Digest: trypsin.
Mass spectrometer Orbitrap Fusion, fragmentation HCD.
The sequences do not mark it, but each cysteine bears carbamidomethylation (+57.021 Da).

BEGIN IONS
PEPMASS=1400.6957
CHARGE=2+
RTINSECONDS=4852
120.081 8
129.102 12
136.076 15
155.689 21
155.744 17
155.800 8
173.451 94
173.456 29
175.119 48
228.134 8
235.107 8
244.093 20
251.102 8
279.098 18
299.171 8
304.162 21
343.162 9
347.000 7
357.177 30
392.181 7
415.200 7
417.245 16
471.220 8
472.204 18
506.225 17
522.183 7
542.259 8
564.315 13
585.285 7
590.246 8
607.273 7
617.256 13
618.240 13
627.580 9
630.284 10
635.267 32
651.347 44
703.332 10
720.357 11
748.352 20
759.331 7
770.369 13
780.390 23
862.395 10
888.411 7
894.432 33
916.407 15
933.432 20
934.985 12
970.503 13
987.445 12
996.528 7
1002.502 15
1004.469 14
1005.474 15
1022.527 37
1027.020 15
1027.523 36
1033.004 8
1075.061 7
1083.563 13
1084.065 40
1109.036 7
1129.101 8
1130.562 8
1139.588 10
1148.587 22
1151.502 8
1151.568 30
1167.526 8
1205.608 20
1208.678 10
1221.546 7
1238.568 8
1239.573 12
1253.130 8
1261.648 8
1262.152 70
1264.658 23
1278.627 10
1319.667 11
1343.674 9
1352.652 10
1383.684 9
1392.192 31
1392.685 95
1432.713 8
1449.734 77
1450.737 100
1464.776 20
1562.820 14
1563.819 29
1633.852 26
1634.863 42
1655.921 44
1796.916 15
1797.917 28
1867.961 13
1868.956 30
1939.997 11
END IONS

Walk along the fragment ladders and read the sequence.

A neutral mass of 2799.377 Da follows from the precursor at m/z 1400.6957 with charge 2+.

Series: y; read from: C-terminus; start: water plus a proton (19.018):
y1 175.119: +156.101 = R
y2 304.162: +129.043 = E
y3 417.245: +113.083 = L/I
y4 564.315: +147.070 = F
y5 651.347: +87.032 = S
y6 780.390: +129.043 = E
y7 894.432: +114.042 = N
y8 1022.527: +128.095 = K
y9 1151.568: +129.041 = E
y10 1264.658: +113.090 = L/I
y12 1449.734: +185.076 = possibly A + N, or G + Q
y13 1562.820: +113.086 = L/I
y14 1633.852: +71.032 = A
y15 1796.916: +163.064 = Y
y16 1867.961: +71.045 = A
Taking the last y ion from MH+ leaves 932.42 = a stretch that the mass alone does not identify

Start at 1.007 (a proton) and follow the b series from the N-terminus:
b2 279.098: +278.091 = possibly D + Y, or F + M, or M + M(+15.99)
b3 392.181: +113.083 = L/I
b4 506.225: +114.044 = N
b5 635.267: +129.042 = E
b6 748.352: +113.085 = L/I
b7 862.395: +114.043 = N
b8 933.432: +71.037 = A
b9 1004.469: +71.037 = A
b10 1167.526: +163.057 = Y
b11 1238.568: +71.042 = A

Reading, N- to C-terminus: <278.091>LNELNAAYAL<185.076>LEKNESFLER (unresolved stretches are given as masses). Leu and Ile weigh the same, so both are written L.

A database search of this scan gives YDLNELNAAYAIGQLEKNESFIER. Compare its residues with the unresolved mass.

YD accounts for the 278.091 gap (calc. 278.090).
GQ accounts for the 185.076 gap (calc. 185.080).
Calculated mass 2799.372 Da; observed 2799.377 Da.

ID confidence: firm
Peaks accounted for:
| m/z | ion |
|---|---|
| 120.081 | Imm-F |
| 136.076 | Imm-Y |
| 175.119 | y1 |
| 228.134 | internal-LN |
| 235.107 | internal-AY |
| 244.093 | internal-NE |
| 251.102 | a2 |
| 279.098 | b2 |
| 299.171 | internal-LNA |
| 304.162 | y2 |
| 343.162 | internal-DLN |
| 357.177 | internal-LNE |
| 392.181 | b3 |
| 417.245 | y3 |
| 471.220 | internal-NELN |
| 472.204 | internal-DLNE |
| 506.225 | b4 |
| 564.315 | y4 |
| 607.273 | a5 |
| 617.256 | b5-H2O |
| 618.240 | b5-NH3 |
| 635.267 | b5 |
| 651.347 | y5 |
| 720.357 | a6 |
| 748.352 | b6 |
| 780.390 | y6 |
| 862.395 | b7 |
| 894.432 | y7 |
| 916.407 | b8-NH3 |
| 933.432 | b8 |
| 987.445 | b9-NH3 |
| 1004.469 | b9 |
| 1005.474 | b9 isotope |
| 1022.527 | y8 |
| 1027.020 | y18++ |
| 1027.523 | y18++ isotope |
| 1083.563 | y19++ |
| 1151.568 | y9 |
| 1167.526 | b10 |
| 1221.546 | b11-NH3 |
| 1238.568 | b11 |
| 1239.573 | b11 isotope |
| 1253.130 | y22-NH3++ |
| 1261.648 | y22++ |
| 1264.658 | y10 |
| 1392.192 | prec-NH3++ |
| 1392.685 | prec-NH3++ isotope |
| 1432.713 | y12-NH3 |
| 1449.734 | y12 |
| 1450.737 | y12 isotope |
| 1562.820 | y13 |
| 1633.852 | y14 |
| 1634.863 | y14 isotope |
| 1796.916 | y15 |
| 1797.917 | y15 isotope |
| 1867.961 | y16 |